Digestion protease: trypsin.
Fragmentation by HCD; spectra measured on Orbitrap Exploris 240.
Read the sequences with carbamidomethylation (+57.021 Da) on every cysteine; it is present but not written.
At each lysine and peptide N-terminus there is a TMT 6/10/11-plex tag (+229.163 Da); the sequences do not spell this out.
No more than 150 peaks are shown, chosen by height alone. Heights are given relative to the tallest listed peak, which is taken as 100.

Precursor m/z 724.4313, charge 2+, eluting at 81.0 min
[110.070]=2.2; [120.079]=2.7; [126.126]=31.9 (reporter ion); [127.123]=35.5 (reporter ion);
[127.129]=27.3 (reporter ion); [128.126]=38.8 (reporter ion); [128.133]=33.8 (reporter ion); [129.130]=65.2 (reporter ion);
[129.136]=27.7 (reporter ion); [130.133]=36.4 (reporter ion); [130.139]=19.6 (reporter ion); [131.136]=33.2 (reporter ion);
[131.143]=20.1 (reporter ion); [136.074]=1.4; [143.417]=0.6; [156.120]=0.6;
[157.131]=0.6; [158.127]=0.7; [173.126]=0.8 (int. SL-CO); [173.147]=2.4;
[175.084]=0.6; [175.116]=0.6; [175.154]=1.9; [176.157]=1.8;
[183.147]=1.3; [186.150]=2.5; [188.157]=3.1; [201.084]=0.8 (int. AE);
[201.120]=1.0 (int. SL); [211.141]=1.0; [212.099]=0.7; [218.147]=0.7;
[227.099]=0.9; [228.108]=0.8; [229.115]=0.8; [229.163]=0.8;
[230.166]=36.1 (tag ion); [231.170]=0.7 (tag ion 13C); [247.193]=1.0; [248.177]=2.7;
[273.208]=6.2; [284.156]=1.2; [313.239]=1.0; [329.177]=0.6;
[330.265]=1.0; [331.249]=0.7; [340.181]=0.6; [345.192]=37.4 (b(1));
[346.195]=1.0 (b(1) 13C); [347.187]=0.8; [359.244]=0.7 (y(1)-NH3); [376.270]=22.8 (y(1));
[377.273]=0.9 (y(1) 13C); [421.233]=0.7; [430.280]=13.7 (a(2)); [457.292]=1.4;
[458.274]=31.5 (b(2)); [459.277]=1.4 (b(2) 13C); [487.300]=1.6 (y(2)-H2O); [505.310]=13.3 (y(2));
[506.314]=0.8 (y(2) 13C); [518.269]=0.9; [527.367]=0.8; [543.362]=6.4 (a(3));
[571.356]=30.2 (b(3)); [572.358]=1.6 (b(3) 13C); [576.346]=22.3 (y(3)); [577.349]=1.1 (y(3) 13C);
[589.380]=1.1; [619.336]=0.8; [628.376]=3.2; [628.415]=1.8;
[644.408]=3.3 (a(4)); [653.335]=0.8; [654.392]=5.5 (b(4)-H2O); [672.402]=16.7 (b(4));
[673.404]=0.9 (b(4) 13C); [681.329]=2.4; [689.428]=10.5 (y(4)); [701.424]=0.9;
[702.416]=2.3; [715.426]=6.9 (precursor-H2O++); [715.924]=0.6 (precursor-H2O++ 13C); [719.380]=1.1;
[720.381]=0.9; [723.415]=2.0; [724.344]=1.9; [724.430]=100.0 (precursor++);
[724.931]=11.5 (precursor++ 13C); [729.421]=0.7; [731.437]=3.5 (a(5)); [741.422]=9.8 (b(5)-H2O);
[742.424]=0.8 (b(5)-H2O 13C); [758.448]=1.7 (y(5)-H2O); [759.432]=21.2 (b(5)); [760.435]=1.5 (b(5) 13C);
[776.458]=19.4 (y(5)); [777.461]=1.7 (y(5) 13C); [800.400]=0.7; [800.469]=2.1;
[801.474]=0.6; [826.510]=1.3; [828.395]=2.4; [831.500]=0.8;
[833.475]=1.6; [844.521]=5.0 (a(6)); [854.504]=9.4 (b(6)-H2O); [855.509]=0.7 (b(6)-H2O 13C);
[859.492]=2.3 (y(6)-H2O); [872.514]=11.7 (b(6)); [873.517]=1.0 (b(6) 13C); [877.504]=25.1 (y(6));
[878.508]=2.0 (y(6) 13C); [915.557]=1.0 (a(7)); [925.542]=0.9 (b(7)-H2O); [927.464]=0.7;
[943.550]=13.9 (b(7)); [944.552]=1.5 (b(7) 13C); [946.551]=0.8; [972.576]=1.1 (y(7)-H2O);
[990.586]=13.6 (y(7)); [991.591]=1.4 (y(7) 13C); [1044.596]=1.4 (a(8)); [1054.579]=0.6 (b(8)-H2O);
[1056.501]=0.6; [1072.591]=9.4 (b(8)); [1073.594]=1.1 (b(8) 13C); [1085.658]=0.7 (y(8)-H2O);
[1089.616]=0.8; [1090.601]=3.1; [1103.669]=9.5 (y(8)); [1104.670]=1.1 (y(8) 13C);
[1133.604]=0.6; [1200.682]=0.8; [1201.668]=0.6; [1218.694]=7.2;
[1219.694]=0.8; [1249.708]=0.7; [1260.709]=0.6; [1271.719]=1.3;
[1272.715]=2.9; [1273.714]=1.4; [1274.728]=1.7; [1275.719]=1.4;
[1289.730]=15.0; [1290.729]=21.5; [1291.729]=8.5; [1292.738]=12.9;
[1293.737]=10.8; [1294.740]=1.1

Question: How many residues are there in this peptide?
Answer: 9 residues in total.

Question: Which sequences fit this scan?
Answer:
1) DLLTSLAEK	99%